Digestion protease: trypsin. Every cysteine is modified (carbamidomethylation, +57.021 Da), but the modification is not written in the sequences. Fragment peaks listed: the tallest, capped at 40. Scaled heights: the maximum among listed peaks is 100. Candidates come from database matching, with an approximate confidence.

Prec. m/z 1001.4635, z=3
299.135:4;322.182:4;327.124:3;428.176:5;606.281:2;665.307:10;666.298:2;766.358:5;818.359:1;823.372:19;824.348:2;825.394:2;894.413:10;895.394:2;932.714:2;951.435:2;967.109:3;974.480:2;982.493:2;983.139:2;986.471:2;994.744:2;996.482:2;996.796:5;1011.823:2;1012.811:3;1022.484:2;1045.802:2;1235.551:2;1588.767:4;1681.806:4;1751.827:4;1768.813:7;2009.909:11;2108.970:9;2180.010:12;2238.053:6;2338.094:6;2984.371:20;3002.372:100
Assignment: YYTPVADSHSIPTGVYEEVAGTPMDFR
ID confidence: 0.90
Monoisotopic mass: 3001.3804 Da
Intensity explained: 74%
Peak labels:
322.18,y2+
665.31,y5+
766.36,y6+
823.37,y7+
894.41,y8+
1768.81,y16+
428.18,b3+
1588.77,b15+
1751.83,b16+
2009.91,b18+
2108.97,b19+
2180.01,b20+
2338.09,b22+
606.28,b5-H2O+
299.14,a2+
3002.37,precursor+